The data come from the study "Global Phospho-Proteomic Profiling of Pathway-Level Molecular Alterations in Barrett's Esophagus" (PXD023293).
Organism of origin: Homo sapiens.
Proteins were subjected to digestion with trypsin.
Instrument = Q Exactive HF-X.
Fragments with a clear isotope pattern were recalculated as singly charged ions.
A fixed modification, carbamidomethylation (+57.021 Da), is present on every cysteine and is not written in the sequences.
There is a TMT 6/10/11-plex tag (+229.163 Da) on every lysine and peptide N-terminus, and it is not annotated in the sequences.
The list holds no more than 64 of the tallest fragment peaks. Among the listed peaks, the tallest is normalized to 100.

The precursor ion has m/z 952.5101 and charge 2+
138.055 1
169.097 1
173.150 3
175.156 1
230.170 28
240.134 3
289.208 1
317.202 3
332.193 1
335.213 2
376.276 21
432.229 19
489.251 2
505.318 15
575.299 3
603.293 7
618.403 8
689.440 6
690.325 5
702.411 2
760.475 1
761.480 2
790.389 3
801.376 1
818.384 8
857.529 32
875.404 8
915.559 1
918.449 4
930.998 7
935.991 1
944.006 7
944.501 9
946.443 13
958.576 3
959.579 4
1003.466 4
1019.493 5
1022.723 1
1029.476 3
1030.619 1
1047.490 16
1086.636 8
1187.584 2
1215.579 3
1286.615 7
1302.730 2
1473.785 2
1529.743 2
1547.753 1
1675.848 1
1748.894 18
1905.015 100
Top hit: SDGNSQGATPAAIEK (confidence 0.99)
PTMs: only the fixed ones | Formula: C74[13C]8H136N20[15N]2O29 | Calculated mass: 1903.0053 Da | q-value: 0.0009 | Organism: Homo sapiens | Measured neutral mass: 1903.006 Da | Peptide ends: one end was not made by the enzyme | Order not fixed by the main ion series: none
Identified fragments:
* 169.097 = internal PA
* 230.170 = cleaved tag
* 240.134 = internal PAA
* 289.208 = a1
* 317.202 = b1
* 376.276 = y1
* 432.229 = b2
* 489.251 = b3
* 505.318 = y2
* 575.299 = a4
* 603.293 = b4
* 618.403 = y3
* 689.440 = y4
* 690.325 = b5
* 760.475 = y5
* 790.389 = a6
* 818.384 = b6
* 857.529 = y6
* 875.404 = b7
* 918.449 = a8
* 946.443 = b8
* 958.576 = y7
* 1019.493 = a9
* 1029.476 = b9-18
* 1047.490 = b9
* 1086.636 = y9
* 1187.584 = a11
* 1215.579 = b11
* 1286.615 = b12